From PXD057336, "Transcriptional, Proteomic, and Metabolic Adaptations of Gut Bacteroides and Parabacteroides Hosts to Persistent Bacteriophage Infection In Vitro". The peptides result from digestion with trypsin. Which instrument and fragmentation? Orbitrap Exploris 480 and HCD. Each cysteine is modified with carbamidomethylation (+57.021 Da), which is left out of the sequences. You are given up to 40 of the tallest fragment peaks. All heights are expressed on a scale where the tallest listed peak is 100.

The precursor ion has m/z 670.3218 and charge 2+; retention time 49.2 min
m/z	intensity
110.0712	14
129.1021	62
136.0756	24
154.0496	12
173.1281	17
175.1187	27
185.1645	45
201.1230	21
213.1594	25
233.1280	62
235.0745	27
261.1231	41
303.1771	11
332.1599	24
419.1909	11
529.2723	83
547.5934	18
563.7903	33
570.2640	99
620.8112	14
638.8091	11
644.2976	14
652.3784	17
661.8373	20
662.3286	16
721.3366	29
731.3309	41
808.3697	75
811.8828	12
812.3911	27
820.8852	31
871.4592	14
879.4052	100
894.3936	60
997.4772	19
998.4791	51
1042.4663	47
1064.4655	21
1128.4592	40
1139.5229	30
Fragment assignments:
175.1187 y1 +R
721.3366 y7
808.3697 y8 +S
879.4052 y9 +A
1042.4663 y10 +Y
1139.5229 y11 +P
570.2640 y11^2
201.1230 b2 +IS
173.1281 a2
332.1599 int PYA
419.1909 int SPYA
136.0756 Imm-Y
Ranked matches:
1. ISPYASGNNFGGR (secure)
Elemental formula: C58H86N18O19
Matched intensity: 37%
Bonds covered: 6 of 12
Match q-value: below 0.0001
Observed mass: 1338.629 Da
Order not fixed by the main ion series: I1-S2, G7-G12
Further peaks fit a co-eluting peptide: VLSM[Oxidation]YSDPEQR (2+, m/z 670.81): b2 213.1594, y2 303.1771, y4 529.2723, y5 644.2976, y6 731.3309, y7 894.3936, y9 1128.4592